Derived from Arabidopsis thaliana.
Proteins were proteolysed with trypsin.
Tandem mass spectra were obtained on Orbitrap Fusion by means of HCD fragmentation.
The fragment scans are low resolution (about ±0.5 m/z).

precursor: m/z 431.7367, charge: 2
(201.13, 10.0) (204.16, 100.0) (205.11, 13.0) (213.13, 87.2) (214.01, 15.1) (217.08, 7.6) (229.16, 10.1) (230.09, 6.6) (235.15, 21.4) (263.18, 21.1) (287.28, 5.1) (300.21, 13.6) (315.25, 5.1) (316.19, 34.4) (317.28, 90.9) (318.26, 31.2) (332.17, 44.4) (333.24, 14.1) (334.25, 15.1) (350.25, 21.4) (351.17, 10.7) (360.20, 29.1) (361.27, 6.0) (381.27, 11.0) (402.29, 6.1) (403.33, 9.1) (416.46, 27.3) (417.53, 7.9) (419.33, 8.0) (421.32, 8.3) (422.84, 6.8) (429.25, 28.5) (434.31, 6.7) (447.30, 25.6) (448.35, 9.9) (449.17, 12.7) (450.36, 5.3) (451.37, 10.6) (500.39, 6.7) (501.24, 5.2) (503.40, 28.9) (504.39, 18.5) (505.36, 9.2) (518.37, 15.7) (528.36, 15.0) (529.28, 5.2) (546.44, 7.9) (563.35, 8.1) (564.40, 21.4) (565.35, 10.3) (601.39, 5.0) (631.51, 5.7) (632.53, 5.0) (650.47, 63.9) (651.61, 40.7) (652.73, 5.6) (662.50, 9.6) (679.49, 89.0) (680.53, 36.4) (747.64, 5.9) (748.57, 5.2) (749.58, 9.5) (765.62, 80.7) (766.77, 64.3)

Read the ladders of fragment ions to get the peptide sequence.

From precursor m/z 431.7367 and charge 2+, the neutral mass comes to 861.459 Da.

y ladder from the C-terminus, baseline water + proton = 19.018:
y2 204.16: +185.14 = a gap, perhaps A + N, or G + K/Q
y3 317.28: +113.12 = L/I
y4 416.46: +99.18 = V
y5 503.40: +86.94 = S
y6 650.47: +147.07 = F
y7 765.62: +115.15 = D
The last y ion falls 96.85 short of MH+, which corresponds to P

b series, N-terminal end first, starting from the mass of a proton (1.007):
b2 213.13: +212.12 = a gap, perhaps D + P, or L/I + V
b3 360.20: +147.07 = F
b4 447.30: +87.10 = S
b5 546.44: +99.14 = V
From the last b ion to the whole peptide (MH+, less water): 298.02 = residues left unassigned

These steps get as far as PDFSVL<185.14>, leaving the gaps open. L is written for L/I.

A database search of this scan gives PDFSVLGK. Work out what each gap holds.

- GK: calculated 185.116, observed 185.14
Its calculated mass is 861.460 Da, and the precursor gives 861.459.

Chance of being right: 99%
Marked peaks: {"204.16": "y2", "317.28": "y3", "416.46": "y4", "503.40": "y5", "650.47": "y6", "765.62": "y7", "213.13": "b2", "360.20": "b3", "447.30": "b4", "546.44": "b5", "429.25": "b4-H2O", "528.36": "b5-H2O", "332.17": "a3", "419.33": "a4", "518.37": "a5", "631.51": "a6", "422.84": "parent-H2O(2+)", "361.27": "b3 13C", "417.53": "y4 13C", "448.35": "b4 13C", "529.28": "b5-H2O 13C"}